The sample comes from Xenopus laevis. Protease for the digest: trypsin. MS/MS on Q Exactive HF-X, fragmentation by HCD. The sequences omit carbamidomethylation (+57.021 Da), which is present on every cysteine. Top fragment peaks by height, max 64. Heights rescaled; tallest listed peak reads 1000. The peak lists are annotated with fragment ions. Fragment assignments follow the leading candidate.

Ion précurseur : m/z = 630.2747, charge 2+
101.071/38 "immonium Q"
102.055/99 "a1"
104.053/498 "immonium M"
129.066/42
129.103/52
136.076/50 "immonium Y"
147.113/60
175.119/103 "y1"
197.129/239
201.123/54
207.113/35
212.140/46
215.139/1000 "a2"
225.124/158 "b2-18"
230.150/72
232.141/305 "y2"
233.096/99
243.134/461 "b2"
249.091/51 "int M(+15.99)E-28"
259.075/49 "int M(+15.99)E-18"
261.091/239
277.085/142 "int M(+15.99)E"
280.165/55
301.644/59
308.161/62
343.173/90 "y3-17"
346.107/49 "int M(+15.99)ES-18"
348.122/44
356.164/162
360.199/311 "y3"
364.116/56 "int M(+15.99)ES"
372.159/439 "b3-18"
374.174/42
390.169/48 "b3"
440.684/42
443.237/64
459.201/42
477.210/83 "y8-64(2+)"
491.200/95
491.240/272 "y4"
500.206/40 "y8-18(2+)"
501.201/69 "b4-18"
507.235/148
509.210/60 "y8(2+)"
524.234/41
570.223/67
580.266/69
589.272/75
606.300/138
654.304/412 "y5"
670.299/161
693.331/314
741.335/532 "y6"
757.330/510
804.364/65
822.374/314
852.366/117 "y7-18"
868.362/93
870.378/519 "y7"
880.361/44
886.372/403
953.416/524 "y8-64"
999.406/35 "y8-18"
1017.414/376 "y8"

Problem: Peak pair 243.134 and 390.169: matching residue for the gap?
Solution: gap=147.035; residue=methionine (M) with oxidation; residue mass=147.035

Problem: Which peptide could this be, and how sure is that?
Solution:
1. ELM(+15.99)ESYMQGR | 85%
2. ELMESYM(+15.99)QGR | 10%
Too few site-determining ions to place the modification firmly.

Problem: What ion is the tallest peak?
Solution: m/z 215.139 is assigned as a2, that is, the first 2 residues (EL), charge 1+, minus CO.

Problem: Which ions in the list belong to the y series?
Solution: y1, y2, y3, y4, y5, y6, y7 and y8.